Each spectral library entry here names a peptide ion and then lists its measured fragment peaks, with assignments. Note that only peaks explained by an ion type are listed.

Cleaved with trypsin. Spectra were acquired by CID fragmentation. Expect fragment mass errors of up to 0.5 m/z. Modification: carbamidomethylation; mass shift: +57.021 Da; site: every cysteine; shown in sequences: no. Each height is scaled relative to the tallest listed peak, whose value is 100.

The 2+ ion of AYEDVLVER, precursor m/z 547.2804
#1 '234.99' '7' = b2
#2 '286.13' '12' = y2-H2O
#3 '304.07' '10' = y2
#4 '385.20' '6' = y3-H2O
#5 '403.16' '20' = y3
#6 '479.13' '6' = b4
#7 '498.25' '5' = y4-H2O
#8 '516.25' '33' = y4
#9 '517.33' '12' = y4 isotope
#10 '538.20' '100' = p-H2O 2+
#11 '578.15' '13' = b5
#12 '615.36' '7' = y5
#13 '691.30' '18' = b6
#14 '692.22' '7' = b6 isotope
#15 '730.44' '10' = y6
#16 '731.40' '6' = y6 isotope
#17 '859.44' '24' = y7
#18 '860.37' '8' = y7 isotope
#19 '919.34' '6' = b8
Posterior probability: 0.99

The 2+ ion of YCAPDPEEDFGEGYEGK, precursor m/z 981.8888
#1 '607.24' '38' = b5
#2 '784.87' '28' = y14 2+
#3 '820.31' '69' = y15 2+
#4 '868.27' '26' = y8-H2O
#5 '886.35' '44' = y8
#6 '962.10' '73' = b8
#7 '972.77' '33' = p-H2O 2+
#8 '1356.61' '100' = y12
#9 '1357.50' '28' = y12 isotope
#10 '1410.48' '30' = b12
#11 '1471.64' '22' = y13
#12 '1568.56' '100' = y14
#13 '1569.69' '27' = y14 isotope
Posterior probability: 0.99

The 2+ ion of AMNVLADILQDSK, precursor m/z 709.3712
#1 '317.07' '18' = b3
#2 '349.08' '20' = y3
#3 '388.18' '12' = a4
#4 '416.19' '22' = b4
#5 '477.15' '44' = y4
#6 '512.12' '19' = b5-NH3
#7 '529.17' '37' = b5
#8 '583.19' '20' = b6-NH3
#9 '590.27' '30' = y5
#10 '600.27' '39' = b6
#11 '700.55' '79' = p-H2O 2+
#12 '818.43' '65' = y7
#13 '819.42' '20' = y7 isotope
#14 '828.29' '28' = b8
#15 '829.17' '13' = b8 isotope
#16 '889.40' '100' = y8
#17 '890.44' '36' = y8 isotope
#18 '941.49' '51' = b9
#19 '942.41' '13' = b9 isotope
#20 '1002.54' '95' = y9
#21 '1003.55' '38' = y9 isotope
#22 '1069.57' '36' = b10
#23 '1070.48' '15' = b10 isotope
#24 '1184.51' '18' = b11
#25 '1215.47' '21' = y11
#26 '1271.50' '19' = b12
#27 '1272.61' '14' = b12 isotope
Posterior probability: 0.99

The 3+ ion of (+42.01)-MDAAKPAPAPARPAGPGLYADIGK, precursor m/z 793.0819
#1 '289.06' '3' = b2
#2 '360.01' '12' = b3
#3 '638.20' '3' = b6-H2O
#4 '722.87' '3' = b15 2+
#5 '735.45' '8' = y23 3+
#6 '800.02' '3' = b17 2+
#7 '826.21' '12' = y17 2+
#8 '910.15' '100' = y19 2+
#9 '1009.42' '3' = y21 2+
#10 '1031.29' '17' = b21 2+
#11 '1158.54' '5' = y12
#12 '1316.68' '2' = b13
Posterior probability: 0.99